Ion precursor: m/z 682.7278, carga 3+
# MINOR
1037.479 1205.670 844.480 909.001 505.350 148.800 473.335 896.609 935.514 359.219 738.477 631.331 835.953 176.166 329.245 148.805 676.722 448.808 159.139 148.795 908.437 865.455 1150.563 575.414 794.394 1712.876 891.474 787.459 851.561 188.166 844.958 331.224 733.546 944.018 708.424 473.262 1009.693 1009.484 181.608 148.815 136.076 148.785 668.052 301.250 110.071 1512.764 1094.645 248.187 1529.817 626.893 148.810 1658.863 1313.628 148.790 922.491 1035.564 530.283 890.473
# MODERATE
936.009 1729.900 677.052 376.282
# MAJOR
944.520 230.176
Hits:
#1 (+229.16)-ENGTYNEIYK(+229.16)K(+229.16): 0.99
Modified residues: a TMT 6/10/11-plex tag on the N-terminus, a TMT 6/10/11-plex tag on K10 and a TMT 6/10/11-plex tag on K11; Monoisotopic mass: 2045.1402 Da; Share of listed intensity explained: 30%; Bonds covered: 10 of 10; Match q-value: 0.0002; Protein match: Glutamine-binding periplasmic protein (glnH, P0AEQ5); Precursor neutral mass: 2045.162 Da; Order not shown by the fragments: none
Interpreted peaks:
mz,ion
136.076,immonium Y
331.224,a1
359.219,b1
376.282,y1
448.808,y3 2+
473.262,b2
505.350,y4 2+
530.283,b3
626.893,y6 2+
631.331,b4
676.722,p-H2O 3+
677.052,p-NH3 3+
708.424,y7 2+
733.546,y2
787.459,y9 2+
794.394,b5
835.953,b10 2+
844.480,y10 2+
896.609,y3
908.437,b6
1009.484,a7
1009.693,y4
1037.479,b7
1150.563,b8
1313.628,b9

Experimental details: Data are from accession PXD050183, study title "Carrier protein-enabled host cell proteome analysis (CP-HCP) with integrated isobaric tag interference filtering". Taxon: Escherichia coli. DH5-alpha E. coli grown in LB, lysed, trypsin-digested, TMT-labelled and multiplexed with varying carrier proteome and BSA; analysed on Orbitrap Fusion by data-dependent MS2 or SPS-MS3 with real-time search. Recorded for this sample: strain: DH5-alpha; material: cell lysate digest; medium: LB broth. Digestion protease: trypsin. Acquisition details: instrument Orbitrap Fusion, fragmentation HCD.